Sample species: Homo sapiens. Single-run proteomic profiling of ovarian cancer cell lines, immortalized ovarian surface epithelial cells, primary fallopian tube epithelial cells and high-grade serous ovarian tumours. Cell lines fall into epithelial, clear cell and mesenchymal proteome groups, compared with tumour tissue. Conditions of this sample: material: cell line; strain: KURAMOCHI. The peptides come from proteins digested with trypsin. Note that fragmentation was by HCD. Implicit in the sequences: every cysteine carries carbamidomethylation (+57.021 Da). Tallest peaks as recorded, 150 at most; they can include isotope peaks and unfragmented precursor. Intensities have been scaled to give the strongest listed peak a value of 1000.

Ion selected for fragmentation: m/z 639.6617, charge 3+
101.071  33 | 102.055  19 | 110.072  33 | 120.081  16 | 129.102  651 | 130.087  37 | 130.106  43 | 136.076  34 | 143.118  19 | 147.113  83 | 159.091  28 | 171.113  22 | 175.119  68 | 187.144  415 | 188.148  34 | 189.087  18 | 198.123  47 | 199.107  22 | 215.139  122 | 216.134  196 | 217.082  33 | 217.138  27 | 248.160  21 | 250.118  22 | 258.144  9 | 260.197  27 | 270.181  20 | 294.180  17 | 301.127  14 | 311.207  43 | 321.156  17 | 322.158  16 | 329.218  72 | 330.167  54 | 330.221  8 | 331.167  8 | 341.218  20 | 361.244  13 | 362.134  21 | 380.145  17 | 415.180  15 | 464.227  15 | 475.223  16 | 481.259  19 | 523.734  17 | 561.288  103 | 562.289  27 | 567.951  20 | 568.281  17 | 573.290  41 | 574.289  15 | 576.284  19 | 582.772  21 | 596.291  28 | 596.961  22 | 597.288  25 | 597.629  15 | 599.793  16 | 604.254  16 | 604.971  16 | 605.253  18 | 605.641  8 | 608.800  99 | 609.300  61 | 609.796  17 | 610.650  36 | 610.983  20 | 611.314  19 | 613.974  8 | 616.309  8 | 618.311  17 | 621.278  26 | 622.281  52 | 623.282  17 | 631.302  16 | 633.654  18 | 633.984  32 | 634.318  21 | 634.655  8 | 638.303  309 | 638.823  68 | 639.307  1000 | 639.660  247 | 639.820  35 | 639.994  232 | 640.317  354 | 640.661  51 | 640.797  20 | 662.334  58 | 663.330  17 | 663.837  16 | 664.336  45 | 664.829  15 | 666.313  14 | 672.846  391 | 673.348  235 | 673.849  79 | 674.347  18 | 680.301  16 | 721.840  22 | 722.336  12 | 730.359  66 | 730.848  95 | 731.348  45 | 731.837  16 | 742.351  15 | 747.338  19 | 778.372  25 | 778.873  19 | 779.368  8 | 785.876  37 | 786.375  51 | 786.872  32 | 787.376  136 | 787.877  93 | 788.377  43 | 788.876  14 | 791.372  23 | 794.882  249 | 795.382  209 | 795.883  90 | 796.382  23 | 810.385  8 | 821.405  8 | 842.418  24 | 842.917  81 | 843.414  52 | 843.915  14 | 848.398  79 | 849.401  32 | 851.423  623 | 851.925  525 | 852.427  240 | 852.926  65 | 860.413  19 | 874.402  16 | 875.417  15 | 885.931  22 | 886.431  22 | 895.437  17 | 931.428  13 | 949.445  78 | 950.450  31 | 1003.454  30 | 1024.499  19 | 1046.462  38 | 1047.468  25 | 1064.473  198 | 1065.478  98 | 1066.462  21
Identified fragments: y1+ (147.11) | y7+ (875.42) | y10++ (616.31) | y11++ (672.85) | y12++ (730.36) | y13++ (794.88) | y14++ (851.42) | y14+++ (567.95) | y15+++ (610.65) | b2+ (216.13) | b3+ (329.22) | b5+ (573.29) | b14++ (821.41) | b15++ (885.93) | y1-H2O+ (129.10) | y1-NH3+ (130.09) | y2-H2O+ (258.14) | y11-NH3++ (664.34) | y12-NH3++ (721.84) | y13-H2O++ (785.88) | y13-NH3++ (786.38) | y14-H2O++ (842.42) | y14-NH3++ (842.92) | b2-H2O+ (198.12) | b2-NH3+ (199.11) | b3-H2O+ (311.21) | parent-H2O+++ (633.65) | parent-NH3+++ (633.98) | parent+++ (639.66) | imm(Q) (101.07) | imm(E) (102.06) | y1-H2O+ iso1 (130.11) | b2+ iso1 (217.14) | b3+ iso1 (330.22) | y14+++ iso1 (568.28) | b5+ iso1 (574.29) | y15+++ iso1 (610.98) | y15+++ iso2 (611.31) | parent-NH3+++ iso1 (634.32) | parent-NH3+++ iso2 (634.66) | parent+++ iso1 (639.99) | y11++ iso1 (673.35) | y11++ iso2 (673.85) | y11++ iso3 (674.35) | y12-NH3++ iso1 (722.34) | y13-NH3++ iso1 (786.87) | y13++ iso1 (795.38) | y13++ iso2 (795.88) | y13++ iso3 (796.38) | y14-NH3++ iso1 (843.41) | y14-NH3++ iso2 (843.92) | y14++ iso1 (851.93) | y14++ iso2 (852.43) | y14++ iso3 (852.93) | b15++ iso1 (886.43)
Interpretation: SKIEDIRAEQEREGEK - near certain
Error: +1.7 ppm; Explained intensity: 51%; Taxon: Homo sapiens; Precursor neutral mass: 1915.963 Da; Residues whose order the peaks leave open: R7-E9, Q10-G14